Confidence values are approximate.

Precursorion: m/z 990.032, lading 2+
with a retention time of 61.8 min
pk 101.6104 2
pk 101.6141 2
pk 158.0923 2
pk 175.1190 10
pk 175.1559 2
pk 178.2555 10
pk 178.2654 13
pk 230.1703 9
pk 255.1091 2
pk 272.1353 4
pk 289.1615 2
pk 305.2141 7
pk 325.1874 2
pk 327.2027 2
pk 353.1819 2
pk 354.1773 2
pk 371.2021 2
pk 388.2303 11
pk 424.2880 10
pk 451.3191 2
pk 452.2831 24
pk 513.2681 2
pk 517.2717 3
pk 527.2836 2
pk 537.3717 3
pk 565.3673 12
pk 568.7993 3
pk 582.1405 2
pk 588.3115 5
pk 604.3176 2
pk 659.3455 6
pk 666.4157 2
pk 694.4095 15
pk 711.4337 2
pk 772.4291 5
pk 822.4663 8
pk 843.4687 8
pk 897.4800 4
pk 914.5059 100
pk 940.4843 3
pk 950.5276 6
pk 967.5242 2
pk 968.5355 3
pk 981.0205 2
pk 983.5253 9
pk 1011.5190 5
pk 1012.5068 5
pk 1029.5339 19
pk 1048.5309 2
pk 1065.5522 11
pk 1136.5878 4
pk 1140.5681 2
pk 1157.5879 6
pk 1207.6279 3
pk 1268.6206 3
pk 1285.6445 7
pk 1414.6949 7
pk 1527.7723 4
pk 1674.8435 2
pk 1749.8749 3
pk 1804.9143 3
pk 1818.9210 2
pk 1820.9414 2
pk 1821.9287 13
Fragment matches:
175.1190	y1
289.1615	y2
388.2303	y3
517.2717	y4
588.3115	y5
659.3455	y6
772.4291	y7
843.4687	y8
914.5059	y9
1029.5339	y10
1157.5879	y11
1285.6445	y12
1414.6949	y13
1527.7723	y14
452.2831	b1
565.3673	b2
694.4095	b3
822.4663	b4
950.5276	b5
1065.5522	b6
1136.5878	b7
1207.6279	b8
158.0923	y1-NH3
272.1353	y2-NH3
371.2021	y3-NH3
897.4800	y9-NH3
1011.5190	y10-H2O
1012.5068	y10-NH3
1140.5681	y11-NH3
1268.6206	y12-NH3
1048.5309	b6-NH3
424.2880	a1
537.3717	a2
666.4157	a3
981.0205	prec-H2O++
327.2027	AALA internal
305.2141	whole tag
Peptide candidates:
1) (+304.21)-FLEQQN(+0.98)AALAAEVNR	99%
Mods: a TMTpro tag on the N-terminus and deamidation on N6 | Molecular formula: C80[13C]7H140N22[15N]2O28 | Explained intensity: 77% | Cleavages seen: 14 of 14 | Source protein: Desmin (Des, P31001) | Residues whose order the peaks leave open: none

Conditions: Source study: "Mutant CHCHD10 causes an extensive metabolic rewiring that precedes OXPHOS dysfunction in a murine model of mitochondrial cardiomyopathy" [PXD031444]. Origin (species): Mus musculus. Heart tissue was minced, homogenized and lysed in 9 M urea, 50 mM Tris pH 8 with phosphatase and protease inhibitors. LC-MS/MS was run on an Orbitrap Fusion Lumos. Digestion: trypsin. Fragmentation by HCD; spectra measured on Orbitrap Fusion Lumos.